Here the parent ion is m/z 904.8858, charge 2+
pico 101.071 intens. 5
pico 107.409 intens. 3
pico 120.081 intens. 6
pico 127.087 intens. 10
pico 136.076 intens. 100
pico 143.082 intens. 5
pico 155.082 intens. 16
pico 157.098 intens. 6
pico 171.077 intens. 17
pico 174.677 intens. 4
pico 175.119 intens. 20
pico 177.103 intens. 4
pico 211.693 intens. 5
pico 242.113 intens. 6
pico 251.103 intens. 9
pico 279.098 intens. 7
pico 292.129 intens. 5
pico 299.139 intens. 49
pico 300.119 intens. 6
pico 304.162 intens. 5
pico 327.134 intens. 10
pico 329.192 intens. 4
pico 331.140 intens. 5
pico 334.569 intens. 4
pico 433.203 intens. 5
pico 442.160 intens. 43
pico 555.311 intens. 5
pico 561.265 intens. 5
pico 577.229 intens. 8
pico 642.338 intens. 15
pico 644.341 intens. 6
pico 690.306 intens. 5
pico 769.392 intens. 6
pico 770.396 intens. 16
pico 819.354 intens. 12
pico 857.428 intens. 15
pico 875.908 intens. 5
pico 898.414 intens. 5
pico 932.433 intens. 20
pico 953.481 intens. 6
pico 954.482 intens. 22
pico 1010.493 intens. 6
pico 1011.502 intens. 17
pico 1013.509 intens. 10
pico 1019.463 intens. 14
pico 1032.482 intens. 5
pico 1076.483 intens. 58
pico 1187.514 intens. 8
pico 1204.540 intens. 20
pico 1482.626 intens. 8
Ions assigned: 136.076 (imm Y), 1076.483 (y9), 299.139 (a2), 442.160 (b3), 932.433 (y7), 1204.540 (y10), 175.119 (y1), 1019.463 (y8), 819.354 (y6), 327.134 (b2), 251.103 (int. YD-CO), 1482.626 (y12), 1187.514 (y10-NH3), 279.098 (int. YD), 292.129 (int. YQ), 690.306 (y5), 561.265 (y4), 101.071 (imm Q), 433.203 (y3), 304.162 (y2)
What it could be: {"YYDYQGSLEEQEER": "very high, 99%"}
Molecular formula: C78H109N19O31
Theoretical neutral mass: 1807.7537 Da
Share of listed intensity explained: 62%
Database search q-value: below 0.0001
Protein: Gamma-adducin (ADD3, Q9UEY8)
Protein positions: 262-275
Protein's organism: Homo sapiens
Termini: one end was not made by the enzyme
Order not fixed by the main ion series: none

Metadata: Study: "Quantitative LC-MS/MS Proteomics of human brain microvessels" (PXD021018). In terms of species, the sample is from Homo sapiens. The sample: material: brain microvessels; extract: tryptic peptides (FASP). Cleavage enzyme: trypsin. The mass spectrometer used was Q Exactive HF, with HCD as the fragmentation method.